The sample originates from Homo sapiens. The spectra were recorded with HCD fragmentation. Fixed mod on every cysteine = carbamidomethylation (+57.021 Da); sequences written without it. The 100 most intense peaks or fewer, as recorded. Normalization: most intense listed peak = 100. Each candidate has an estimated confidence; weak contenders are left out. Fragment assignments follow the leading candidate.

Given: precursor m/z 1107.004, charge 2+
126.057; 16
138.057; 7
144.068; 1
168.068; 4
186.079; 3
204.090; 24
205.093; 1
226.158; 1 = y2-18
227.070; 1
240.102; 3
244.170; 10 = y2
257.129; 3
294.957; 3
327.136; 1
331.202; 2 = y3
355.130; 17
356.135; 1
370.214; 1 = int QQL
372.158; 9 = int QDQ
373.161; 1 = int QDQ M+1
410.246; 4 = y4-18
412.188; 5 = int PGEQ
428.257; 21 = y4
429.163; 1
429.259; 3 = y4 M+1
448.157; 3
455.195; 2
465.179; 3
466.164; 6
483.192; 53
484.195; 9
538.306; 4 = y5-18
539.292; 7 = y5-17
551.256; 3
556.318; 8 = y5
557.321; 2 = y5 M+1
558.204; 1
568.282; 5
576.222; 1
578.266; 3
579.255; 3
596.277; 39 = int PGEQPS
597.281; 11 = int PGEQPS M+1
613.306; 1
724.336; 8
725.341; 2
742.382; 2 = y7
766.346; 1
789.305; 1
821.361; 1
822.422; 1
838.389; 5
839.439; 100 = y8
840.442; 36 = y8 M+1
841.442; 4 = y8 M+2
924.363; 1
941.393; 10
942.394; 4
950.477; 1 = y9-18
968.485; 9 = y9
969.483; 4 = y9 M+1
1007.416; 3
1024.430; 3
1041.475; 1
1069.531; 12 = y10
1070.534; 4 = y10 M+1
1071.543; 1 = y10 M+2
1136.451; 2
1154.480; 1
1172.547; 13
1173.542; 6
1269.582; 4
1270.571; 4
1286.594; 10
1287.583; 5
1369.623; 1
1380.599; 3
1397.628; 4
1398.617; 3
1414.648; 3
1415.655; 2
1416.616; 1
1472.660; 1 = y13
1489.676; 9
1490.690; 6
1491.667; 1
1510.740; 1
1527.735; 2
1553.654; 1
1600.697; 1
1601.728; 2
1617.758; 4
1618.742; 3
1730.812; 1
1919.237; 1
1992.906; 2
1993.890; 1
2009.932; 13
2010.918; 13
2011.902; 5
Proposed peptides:
#1 KQDQQLQ(+0.98)NCTEPGEQPSPK (0.45)
#2 KQDQQLQN(+0.98)CTEPGEQPSPK (0.25)
#3 KQDQQLQNCTEPGEQPSPK selected as M+1 (0.15)
Species: Homo sapiens | Observed mass: 2211.993 Da